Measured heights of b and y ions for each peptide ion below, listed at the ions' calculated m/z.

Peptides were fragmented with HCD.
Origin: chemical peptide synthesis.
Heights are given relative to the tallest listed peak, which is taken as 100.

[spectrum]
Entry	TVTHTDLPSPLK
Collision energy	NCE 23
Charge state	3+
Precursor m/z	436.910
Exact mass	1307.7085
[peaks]
147.113[6] = y1
201.123[20] = b2
260.197[1] = y2
271.171[35] = y5++
327.713[2] = y6++
328.156[10] = b6++
357.250[12] = y3
384.698[4] = b7++
433.224[2] = b8++
439.230[2] = b4
444.282[10] = y4
476.740[1] = b9++
504.280[6] = y9++
540.278[2] = b5
541.334[46] = y5
554.803[100] = y10++
604.338[19] = y11++
654.419[3] = y6
655.305[23] = b6
768.389[10] = b7
870.493[8] = y8

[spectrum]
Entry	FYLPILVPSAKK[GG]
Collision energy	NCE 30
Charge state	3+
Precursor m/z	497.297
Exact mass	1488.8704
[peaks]
261.156[4] = y1
311.139[18] = b2
322.690[51] = y5++
372.224[2] = y6++
389.251[7] = y2
424.223[8] = b3
460.288[7] = y3
521.276[7] = b4
533.835[3] = y9++
547.320[13] = y4
590.377[1] = y10++
634.360[25] = b5
644.373[100] = y5
743.441[7] = y6
747.444[20] = b6
856.525[5] = y7
969.609[1] = y8

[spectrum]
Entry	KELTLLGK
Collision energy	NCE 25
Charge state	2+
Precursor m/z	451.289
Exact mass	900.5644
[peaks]
147.113[13] = y1
204.134[33] = y2
258.145[5] = b2
317.218[11] = y3
371.229[5] = b3
430.302[5] = y4
472.277[3] = b4
531.350[17] = y5
585.361[11] = b5
644.434[62] = y6
698.445[15] = b6
755.466[16] = b7
773.477[100] = y7

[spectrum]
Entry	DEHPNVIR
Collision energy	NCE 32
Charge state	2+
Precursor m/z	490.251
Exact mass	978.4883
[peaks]
175.119[7] = y1
288.203[1] = y2
299.687[4] = y5++
368.217[17] = y6++
382.136[19] = b3
387.271[1] = y3
432.738[3] = y7++
501.314[5] = y4
598.367[100] = y5
692.300[2] = b6
735.426[6] = y6

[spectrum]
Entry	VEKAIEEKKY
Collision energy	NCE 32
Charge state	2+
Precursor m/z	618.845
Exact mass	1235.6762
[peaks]
182.081[7] = y1
229.118[35] = b2
310.176[70] = y2
428.250[45] = b4
438.271[35] = y3
504.790[100] = y8++
528.308[35] = b9++
541.334[21] = b5
567.314[20] = y4
569.311[30] = y9++
670.377[14] = b6
696.356[22] = y5
799.420[12] = b7
809.440[44] = y6
880.477[91] = y7
927.515[23] = b8
1008.572[55] = y8

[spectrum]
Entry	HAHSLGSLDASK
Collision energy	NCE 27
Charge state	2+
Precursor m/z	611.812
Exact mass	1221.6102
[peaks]
147.113[31] = y1
209.103[100] = b2
234.145[15] = y2
305.182[21] = y3
346.162[13] = b3
420.209[5] = y4
459.725[5] = b9++
495.244[5] = b10++
507.764[34] = y10++
538.760[7] = b11++
543.283[28] = y11++
603.300[69] = b6
677.346[20] = y7
790.430[13] = y8
877.463[31] = y9
918.443[11] = b9
989.480[10] = b10
1014.521[77] = y10
1076.512[7] = b11
1085.559[11] = y11

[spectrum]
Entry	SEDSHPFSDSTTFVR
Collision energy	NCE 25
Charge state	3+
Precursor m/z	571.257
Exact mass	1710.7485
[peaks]
175.119[3] = y1
217.082[31] = b2
261.655[4] = y4++
274.187[4] = y2
312.179[2] = y5++
332.109[3] = b3
400.664[2] = b7++
421.256[17] = y3
444.180[2] = b8++
501.694[6] = b9++
522.303[30] = y4
545.210[5] = b10++
556.200[6] = b5
578.785[12] = y10++
595.733[1] = b11++
623.351[14] = y5
647.315[6] = y11++
690.831[8] = y12++
710.383[11] = y6
748.344[100] = y13++
800.321[3] = b7
812.866[12] = y14++
825.410[5] = y7
887.353[2] = b8
912.442[6] = y8
1002.380[7] = b9
1059.510[2] = y9
1089.412[4] = b10
1156.563[14] = y10

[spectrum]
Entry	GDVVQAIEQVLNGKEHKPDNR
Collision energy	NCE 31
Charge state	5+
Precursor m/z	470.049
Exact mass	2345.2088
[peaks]
173.056[14] = b2
175.119[8] = y1
251.124[8] = y4++
272.124[30] = b3
289.162[83] = y2
315.172[11] = y5++
360.856[2] = y9+++
371.193[21] = b4
383.701[11] = y6++
398.871[5] = y10+++
404.189[2] = y3
436.565[16] = y11+++
469.588[16] = y12+++
499.251[13] = b5
501.242[100] = y4
512.270[9] = y8++
540.781[27] = y9++
555.289[13] = y14+++
570.288[27] = b6
573.300[11] = b16+++
592.983[6] = y15+++
597.802[65] = y10++
616.662[5] = y16+++
629.337[16] = y5
648.350[5] = b18+++
654.344[80] = y11++
659.348[3] = y17+++
683.372[5] = b7
703.879[44] = y12++
766.395[14] = y6
767.908[9] = y13++
832.429[15] = y14++
888.971[4] = y15++
895.438[9] = y7
924.490[2] = y16++
1080.554[2] = y9
1194.597[2] = y10

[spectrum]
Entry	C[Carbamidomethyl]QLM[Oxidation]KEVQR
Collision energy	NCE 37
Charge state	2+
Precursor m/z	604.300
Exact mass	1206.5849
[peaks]
175.119[44] = y1
289.096[100] = b2
303.178[18] = y2
330.195[5] = y5++
402.181[35] = b3
402.246[34] = y3
403.713[5] = y6++
460.255[6] = y7++
531.289[49] = y4
659.383[67] = y5
806.419[23] = y6
919.503[28] = y7